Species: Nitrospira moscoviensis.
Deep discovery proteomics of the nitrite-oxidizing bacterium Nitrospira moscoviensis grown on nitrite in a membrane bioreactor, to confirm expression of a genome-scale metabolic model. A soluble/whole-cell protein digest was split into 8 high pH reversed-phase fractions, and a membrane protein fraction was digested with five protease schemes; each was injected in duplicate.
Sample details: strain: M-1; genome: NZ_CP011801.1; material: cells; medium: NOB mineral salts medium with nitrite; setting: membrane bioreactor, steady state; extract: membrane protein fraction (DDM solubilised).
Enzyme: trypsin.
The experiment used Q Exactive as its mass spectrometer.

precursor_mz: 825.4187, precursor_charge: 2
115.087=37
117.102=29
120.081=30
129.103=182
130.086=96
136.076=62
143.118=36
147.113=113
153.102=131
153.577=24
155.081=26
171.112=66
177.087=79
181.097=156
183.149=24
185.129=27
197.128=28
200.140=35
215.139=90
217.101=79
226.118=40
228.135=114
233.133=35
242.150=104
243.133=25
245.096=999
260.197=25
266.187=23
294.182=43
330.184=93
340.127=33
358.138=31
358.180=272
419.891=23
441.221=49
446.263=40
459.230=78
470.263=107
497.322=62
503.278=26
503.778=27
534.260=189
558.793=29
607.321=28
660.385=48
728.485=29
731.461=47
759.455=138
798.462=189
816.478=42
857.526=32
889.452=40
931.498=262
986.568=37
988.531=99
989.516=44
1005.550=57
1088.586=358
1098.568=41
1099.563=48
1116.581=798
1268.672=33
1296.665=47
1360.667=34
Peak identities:
b(10)	1116.581
a(10)	1088.586
internal PM[+15.9949]I	358.180
b(8)	931.498
y(5)	534.260
b(7)-H2O	798.462
b(6)	759.455
b(2)	228.135
y(5)-CH4SO	470.263
b(9)	988.531
y(2)	177.087
internal PM[+15.9949]IT	459.230
b(4)	497.322
imm. Y	136.076
b(10)-NH3	1099.563
b(5)	660.385
a(6)	731.461
b(12)-CH4SO	1296.665
b(7)	816.478
b(10)-H2O	1098.568
a(2)	200.140
b(12)	1360.667
internal GDGQ	358.138
b(10)²⁺	558.793
b(11)²⁺	607.321
Call: VQLRYVGDGQPM[+15.9949]ITG, high
Mods: oxidation on M12 | Elemental formula: C71H116N20O23S | Mass error: -0.9 ppm | Neutral mass: 1648.823 Da | Stretches of unproven order: V1-Q2, L3-R4, T14-G15